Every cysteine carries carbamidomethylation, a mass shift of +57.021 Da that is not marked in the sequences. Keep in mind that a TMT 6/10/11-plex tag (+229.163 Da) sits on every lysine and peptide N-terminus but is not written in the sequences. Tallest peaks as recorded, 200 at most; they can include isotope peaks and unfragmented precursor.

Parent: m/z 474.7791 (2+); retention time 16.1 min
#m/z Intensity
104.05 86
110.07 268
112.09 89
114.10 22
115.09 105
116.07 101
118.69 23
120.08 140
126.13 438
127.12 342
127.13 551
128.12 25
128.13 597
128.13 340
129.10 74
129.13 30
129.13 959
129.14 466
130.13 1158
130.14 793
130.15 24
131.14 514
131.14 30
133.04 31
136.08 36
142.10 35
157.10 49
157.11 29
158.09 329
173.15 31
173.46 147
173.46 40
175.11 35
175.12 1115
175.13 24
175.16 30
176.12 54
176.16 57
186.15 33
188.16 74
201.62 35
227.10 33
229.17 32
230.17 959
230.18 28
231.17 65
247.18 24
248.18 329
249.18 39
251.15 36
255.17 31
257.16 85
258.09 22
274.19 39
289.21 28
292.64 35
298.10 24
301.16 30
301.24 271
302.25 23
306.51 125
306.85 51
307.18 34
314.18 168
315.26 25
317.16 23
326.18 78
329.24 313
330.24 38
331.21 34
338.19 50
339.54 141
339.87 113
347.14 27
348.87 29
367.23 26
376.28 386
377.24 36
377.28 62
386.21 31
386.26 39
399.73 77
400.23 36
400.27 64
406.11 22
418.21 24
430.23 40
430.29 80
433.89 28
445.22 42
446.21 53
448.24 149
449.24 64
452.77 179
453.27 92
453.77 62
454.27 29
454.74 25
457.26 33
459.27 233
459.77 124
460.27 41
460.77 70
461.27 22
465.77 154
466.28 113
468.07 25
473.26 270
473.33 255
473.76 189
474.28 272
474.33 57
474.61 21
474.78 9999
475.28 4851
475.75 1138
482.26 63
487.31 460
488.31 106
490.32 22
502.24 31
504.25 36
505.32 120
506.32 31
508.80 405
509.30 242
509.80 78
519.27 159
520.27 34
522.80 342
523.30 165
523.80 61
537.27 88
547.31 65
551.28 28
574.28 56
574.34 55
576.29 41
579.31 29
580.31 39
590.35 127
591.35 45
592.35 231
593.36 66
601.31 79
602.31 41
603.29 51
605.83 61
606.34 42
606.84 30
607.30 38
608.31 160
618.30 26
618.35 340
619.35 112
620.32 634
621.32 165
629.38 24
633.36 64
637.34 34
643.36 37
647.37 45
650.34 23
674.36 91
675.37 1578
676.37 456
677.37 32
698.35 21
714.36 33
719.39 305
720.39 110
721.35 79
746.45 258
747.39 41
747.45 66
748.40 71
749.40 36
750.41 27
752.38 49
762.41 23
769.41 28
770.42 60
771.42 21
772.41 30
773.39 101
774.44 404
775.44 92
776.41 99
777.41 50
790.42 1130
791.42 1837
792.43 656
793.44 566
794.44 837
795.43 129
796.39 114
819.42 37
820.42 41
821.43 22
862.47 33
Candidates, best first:
  VTGMGVR	99%
Modified residues: only the fixed ones; Elemental formula: C37[13C]4H74N11[15N]O11S; Calculated mass: 947.5425 Da; Precursor mass error: +1.2 ppm; Share of listed intensity explained: 64%; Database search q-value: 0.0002; From protein: Caspase-7 (CASP7, P55210); Species: Homo sapiens; Stretches of unproven order: none
Peaks accounted for:
104.05 imm M
112.09 imm R-17
126.13 reporter ion
127.12 reporter ion
127.13 reporter ion
128.12 reporter ion
128.13 reporter ion
128.13 reporter ion
129.13 reporter ion
129.13 reporter ion
129.14 reporter ion
130.13 reporter ion
130.14 reporter ion
130.15 reporter ion
131.14 reporter ion
131.14 reporter ion
157.11 y_1-18
158.09 y_1-17
175.12 y_1
176.12 y_1 iso1
230.17 cleaved tag
231.17 cleaved tag iso1
257.16 y_2-17
274.19 y_2
301.24 a_1
302.25 a_1 iso1
314.18 y_3-17
329.24 b_1
330.24 b_1 iso1
331.21 y_3
347.14 int TGMG
430.29 b_2
445.22 y_4-17
465.77 p-18(2+)
466.28 p-18(2+) iso1
474.78 p(2+)
475.28 p(2+) iso1
487.31 b_3
488.31 b_3 iso1
502.24 y_5-17
519.27 y_5
520.27 y_5 iso1
590.35 a_4
591.35 a_4 iso1
603.29 y_6-17
618.35 b_4
619.35 b_4 iso1
620.32 y_6
621.32 y_6 iso1
647.37 a_5
675.37 b_5
676.37 b_5 iso1
677.37 b_5 iso2
746.45 a_6
747.45 a_6 iso1
774.44 b_6

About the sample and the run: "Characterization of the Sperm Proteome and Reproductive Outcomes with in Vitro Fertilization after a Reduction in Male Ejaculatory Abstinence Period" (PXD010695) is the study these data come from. The sample comes from Homo sapiens. The sample: material: sperm from semen; clinical group: normal. Proteolysis was carried out with trypsin. MS/MS on Orbitrap Fusion, fragmentation by HCD.